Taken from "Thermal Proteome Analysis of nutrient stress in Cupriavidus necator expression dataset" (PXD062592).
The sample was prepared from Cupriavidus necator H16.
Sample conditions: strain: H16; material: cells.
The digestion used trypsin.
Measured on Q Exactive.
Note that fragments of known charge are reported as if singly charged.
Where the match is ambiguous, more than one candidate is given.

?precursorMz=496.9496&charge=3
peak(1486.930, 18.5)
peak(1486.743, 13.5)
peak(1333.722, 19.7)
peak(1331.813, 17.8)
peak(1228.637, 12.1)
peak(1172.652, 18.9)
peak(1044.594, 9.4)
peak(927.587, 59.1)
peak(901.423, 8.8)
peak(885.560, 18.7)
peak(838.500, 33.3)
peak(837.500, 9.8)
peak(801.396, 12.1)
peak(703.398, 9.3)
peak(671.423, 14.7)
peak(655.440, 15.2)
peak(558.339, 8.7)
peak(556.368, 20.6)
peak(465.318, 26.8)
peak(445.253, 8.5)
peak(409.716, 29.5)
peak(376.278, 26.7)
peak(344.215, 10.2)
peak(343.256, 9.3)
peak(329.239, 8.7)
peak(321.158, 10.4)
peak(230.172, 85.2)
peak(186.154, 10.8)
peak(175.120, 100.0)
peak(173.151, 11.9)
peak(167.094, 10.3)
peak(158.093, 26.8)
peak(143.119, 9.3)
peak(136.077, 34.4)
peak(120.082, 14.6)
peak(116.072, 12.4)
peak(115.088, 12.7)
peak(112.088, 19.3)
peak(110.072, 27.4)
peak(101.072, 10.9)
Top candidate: [+229.1629]-TTRDDLLQAAR - confident
PTMs: a TMT 6/10/11-plex tag on the N-terminus | Molecular formula: C59[13C]4H110N19[15N]O21 | Precursor mass error: +0.7 ppm | Cleavages seen: 6 of 10 | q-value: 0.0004 | Protein's organism: Cupriavidus necator | Precursor neutral mass: 1487.827 Da | Residues the ladder does not order: T1-D4
Peak identities: 175.120 y1 +R, 445.253 y4 +QAA, 558.339 y5 +L, 671.423 y6 +L, 703.398 b4, 409.716 b5^2 +D, 1044.594 b7 +LL, 1172.652 b8 +Q, 158.093 y1-NH3, 801.396 b5-NH3, 101.072 immonium Q, 112.088 immonium R-NH3, 230.172 intact tag